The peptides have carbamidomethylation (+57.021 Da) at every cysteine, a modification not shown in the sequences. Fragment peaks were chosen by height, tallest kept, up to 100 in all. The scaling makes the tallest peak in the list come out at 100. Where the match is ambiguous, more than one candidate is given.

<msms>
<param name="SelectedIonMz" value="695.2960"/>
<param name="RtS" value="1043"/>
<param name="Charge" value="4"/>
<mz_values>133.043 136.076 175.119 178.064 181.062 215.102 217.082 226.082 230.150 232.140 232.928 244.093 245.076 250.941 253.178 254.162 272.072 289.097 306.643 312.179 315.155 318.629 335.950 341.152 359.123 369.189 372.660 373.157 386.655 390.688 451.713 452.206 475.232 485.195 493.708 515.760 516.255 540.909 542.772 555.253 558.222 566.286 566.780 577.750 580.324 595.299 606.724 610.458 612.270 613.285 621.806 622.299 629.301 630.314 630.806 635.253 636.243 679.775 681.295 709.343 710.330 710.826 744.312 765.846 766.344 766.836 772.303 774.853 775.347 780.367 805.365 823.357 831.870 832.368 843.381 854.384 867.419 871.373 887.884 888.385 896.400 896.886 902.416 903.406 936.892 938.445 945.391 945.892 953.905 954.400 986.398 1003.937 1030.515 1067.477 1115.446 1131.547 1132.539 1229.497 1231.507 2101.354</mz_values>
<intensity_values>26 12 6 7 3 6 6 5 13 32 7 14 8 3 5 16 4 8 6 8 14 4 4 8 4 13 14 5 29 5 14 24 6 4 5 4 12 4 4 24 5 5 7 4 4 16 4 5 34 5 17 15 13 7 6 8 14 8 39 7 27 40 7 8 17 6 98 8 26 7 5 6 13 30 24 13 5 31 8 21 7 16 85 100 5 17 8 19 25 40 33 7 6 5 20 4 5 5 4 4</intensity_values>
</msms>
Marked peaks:
y1 +R	175.119
y2 +G	232.140
y4 +EN	475.232
y5 +C	635.253
y7 +GI	805.365
y8 +P	902.416
y8(2+)	451.713
y9 +K	1030.515
y9(2+)	515.760
y10 +T	1131.547
y10(2+)	566.286
y11(2+) +Q[Deamidated]	630.806
y12(2+) +C	710.826
y13(2+) +E	775.347
y14(2+) +N	832.368
y15(2+) +E	896.886
y16(2+) +D	954.400
y17(2+) +V	1003.937
b2 +RP	254.162
b3 +D	369.189
b5 +GE	555.253
b6 +G	612.270
b6(2+)	306.643
b7 +C	772.303
b7(2+)	386.655
b8 +V	871.373
b9 +D	986.398
b9(2+)	493.708
b10 +E	1115.446
b10(2+)	558.222
b11 +N	1229.497
b12(2+) +E	679.775
y11-18(2+)	621.806
y11-17(2+)	622.299
y13-18(2+)	766.344
y13-17(2+)	766.836
y14-18(2+)	823.357
y15-18(2+)	887.884
y15-17(2+)	888.385
y16-18(2+)	945.391
y16-17(2+)	945.892
b9-17(2+)	485.195
b11-17(2+)	606.724
a7	744.312
a8	843.381
int(VD)	215.102
int(DE-28)	217.082
int(EN-18)	226.082
int(TK)	230.150
int(EN)	244.093
int(DE)	245.076
int(DEN)	359.123
Imm-C(cam)	133.043
Match: RPDGEGCVDENECQ[Deamidated]TKPGICENGR 50%; alternatively RPDGEGCVDEN[Deamidated]ECQTKPGICENGR 30%; alternatively RPDGEGCVDENECQTKPGICENGR isolated at M+1 5%
From protein: Fibrillin-1 (FBN1, P35555) | Residues: 2283-2306 | Taxon: Homo sapiens | Measured neutral mass: 2777.155 Da

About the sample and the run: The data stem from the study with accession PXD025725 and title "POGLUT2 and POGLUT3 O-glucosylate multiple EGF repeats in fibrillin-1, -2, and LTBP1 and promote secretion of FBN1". Sample origin: Homo sapiens. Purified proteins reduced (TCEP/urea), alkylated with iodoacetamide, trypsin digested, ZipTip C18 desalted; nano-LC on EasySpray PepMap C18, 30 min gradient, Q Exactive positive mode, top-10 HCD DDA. Enzymatic digestion was performed using trypsin. Measured on Q Exactive (HCD).